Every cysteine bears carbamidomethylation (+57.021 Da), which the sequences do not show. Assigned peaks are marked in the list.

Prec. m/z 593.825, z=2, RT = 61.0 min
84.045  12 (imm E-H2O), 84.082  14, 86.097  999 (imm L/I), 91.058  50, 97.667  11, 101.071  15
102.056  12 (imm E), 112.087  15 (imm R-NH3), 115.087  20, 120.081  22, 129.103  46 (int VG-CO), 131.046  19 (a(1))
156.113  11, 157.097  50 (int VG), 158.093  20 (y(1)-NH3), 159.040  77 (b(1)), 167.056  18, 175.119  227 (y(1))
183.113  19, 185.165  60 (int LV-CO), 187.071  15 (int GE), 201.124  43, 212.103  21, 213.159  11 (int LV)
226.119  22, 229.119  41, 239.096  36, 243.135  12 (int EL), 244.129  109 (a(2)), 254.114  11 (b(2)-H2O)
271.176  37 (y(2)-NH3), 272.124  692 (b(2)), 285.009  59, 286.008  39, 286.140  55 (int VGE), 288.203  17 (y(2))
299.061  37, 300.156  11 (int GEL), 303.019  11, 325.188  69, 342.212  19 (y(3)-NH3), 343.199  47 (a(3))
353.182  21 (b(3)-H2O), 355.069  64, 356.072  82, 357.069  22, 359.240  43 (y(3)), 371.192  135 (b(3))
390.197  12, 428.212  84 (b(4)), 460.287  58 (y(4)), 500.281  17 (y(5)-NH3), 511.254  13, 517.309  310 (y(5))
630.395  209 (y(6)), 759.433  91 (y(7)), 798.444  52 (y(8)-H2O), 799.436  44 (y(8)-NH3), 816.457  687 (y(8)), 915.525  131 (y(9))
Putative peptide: [Carbamyl]-DLVGELGTALR
Match probability: 0.99
PTMs: carbamylation on the N-terminus
Chemical formula: C50H87N15O18
Matched intensity: 86%
Bond coverage: 10 of 10
Taxon: Homo sapiens
Order not fixed by the main ion series: none

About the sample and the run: Sampled organism(s): Homo sapiens. Conditions of this sample: material: lung tissue; clinical group: lung squamous cell carcinoma tumor; method: label-free LC-MS/MS, Q Exactive, basic reversed-phase fractionation; fraction: bRPLC fraction 06. The proteins were cleaved with trypsin. The peptide ions were fragmented by HCD.